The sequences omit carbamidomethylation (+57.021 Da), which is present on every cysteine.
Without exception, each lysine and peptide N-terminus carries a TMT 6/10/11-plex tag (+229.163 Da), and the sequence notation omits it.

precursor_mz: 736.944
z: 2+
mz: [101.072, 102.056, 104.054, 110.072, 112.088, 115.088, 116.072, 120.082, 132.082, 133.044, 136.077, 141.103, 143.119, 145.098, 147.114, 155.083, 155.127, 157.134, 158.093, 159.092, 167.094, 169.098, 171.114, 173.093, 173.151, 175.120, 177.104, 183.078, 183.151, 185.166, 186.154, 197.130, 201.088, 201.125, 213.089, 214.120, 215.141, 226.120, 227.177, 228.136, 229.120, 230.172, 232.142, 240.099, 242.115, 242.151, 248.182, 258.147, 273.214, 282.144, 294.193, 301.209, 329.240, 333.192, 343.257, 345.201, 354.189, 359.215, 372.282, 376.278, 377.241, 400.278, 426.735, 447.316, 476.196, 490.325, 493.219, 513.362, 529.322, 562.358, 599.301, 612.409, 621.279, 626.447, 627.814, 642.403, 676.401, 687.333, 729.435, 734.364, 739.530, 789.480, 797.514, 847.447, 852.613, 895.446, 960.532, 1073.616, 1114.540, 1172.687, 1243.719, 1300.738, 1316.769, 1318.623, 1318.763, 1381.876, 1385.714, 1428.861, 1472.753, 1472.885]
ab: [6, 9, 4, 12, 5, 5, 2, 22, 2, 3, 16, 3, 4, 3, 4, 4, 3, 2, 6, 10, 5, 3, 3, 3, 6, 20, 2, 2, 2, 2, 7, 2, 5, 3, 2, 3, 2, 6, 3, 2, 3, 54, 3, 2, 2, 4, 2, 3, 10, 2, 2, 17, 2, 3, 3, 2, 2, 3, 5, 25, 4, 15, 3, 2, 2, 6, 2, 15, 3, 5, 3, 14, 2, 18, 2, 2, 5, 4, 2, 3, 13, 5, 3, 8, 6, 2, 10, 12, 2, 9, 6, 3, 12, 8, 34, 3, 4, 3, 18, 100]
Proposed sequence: AVLLILQCTGR (confident, 99%)
Calculated monoisotopic mass: 1471.8748 Da | Intensity explained: 47% | Backbone bonds with an ion: 10 of 10 | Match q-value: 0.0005 | Precursor neutral mass: 1471.873 Da
Assignments:
ion	m/z
imm(Q)	101.07
imm(R-NH3)	112.09
imm(C(cam))	133.04
y1-NH3	158.09
y1	175.12
intact tag	230.17
y2	232.14
a1	273.21
b1	301.21
y3	333.19
a2	372.28
b2	400.28
y4-NH3	476.20
y4	493.22
b3	513.36
y5	621.28
b4	626.45
y6	734.36
b5	739.53
y7	847.45
b6	852.61
y8	960.53
y9	1073.62
y10	1172.69
precursor	1472.89

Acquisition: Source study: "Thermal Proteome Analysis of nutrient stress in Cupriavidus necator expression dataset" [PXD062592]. Taxonomy: Cupriavidus necator H16. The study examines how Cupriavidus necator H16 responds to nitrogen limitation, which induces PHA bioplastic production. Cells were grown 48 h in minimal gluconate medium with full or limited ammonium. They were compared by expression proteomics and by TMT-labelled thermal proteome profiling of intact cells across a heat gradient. Sample conditions: strain: H16; material: cells. Enzymatic digestion was performed using trypsin. Source instrument: Q Exactive. Fragment peaks have been charge-reduced to 1+ wherever their charge could be determined.